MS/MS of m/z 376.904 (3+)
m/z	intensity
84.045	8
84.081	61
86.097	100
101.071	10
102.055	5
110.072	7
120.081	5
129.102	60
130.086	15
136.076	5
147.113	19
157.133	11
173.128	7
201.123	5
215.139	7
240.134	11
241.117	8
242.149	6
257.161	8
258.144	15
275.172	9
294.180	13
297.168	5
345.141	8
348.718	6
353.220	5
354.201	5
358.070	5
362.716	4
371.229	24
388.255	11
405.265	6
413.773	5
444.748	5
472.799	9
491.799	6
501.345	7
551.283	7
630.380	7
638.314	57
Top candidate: KELKELIQK
Conf.: 99%
Modified residues: none; Chemical formula: C51H93N13O15; Calculated monoisotopic mass: 1127.6914 Da; Intensity explained: 70%; Cleavages seen: 7 of 8; Protein: Protein S100-A6 (S100a6, P14069); Observed mass: 1127.690 Da
Ions assigned: 86.097 = L/I immonium | 84.081 = K-NH3 immonium | 129.102 = y1-H2O | 371.229 = b3 | 147.113 = y1 | 258.144 = b2 | 130.086 = y1-NH3 | 240.134 = b2-H2O | 388.255 = y3 | 101.071 = Q immonium | 275.172 = y2 | 257.161 = y2-H2O | 84.045 = E-H2O immonium | 241.117 = b2-NH3 | 630.380 = y5 | 501.345 = y4 | 242.149 = int. IQ | 491.799 = b8(2+) | 353.220 = b3-H2O | 354.201 = b3-NH3 | 102.055 = E immonium | 362.716 = b6-NH3(2+)

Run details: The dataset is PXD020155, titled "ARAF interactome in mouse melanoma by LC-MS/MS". Sample organism: Mus musculus. Recorded for this sample: strain: NRAS-mutated mouse melanoma cells; material: cultured melanoma cells; medium: HAM F-12 with 10% fetal bovine serum; extract: anti-ARAF immunoprecipitation, on-bead tryptic digest. Proteins were cut into peptides with trypsin. Instrument and fragmentation method: Q Exactive HF-X, HCD.